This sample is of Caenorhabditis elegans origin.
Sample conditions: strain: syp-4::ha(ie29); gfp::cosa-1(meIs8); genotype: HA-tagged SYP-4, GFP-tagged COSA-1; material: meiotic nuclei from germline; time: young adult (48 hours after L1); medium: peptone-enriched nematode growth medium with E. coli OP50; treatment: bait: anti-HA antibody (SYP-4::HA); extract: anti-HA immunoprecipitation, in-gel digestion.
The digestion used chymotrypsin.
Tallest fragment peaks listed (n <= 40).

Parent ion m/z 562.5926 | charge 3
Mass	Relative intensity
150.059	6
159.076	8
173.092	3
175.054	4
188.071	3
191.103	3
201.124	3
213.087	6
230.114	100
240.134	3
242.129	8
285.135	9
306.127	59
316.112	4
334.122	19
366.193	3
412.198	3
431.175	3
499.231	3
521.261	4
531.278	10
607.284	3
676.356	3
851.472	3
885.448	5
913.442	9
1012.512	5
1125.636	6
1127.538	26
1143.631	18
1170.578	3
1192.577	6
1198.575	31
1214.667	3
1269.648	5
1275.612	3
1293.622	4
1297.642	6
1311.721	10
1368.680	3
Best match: KKNREFMEETENM
Estimated confidence: 70%
Other possibilities: none found
Fragment ions: 150.059 y1; 1192.577 b9; 1275.612 b10-H2O; 1293.622 b10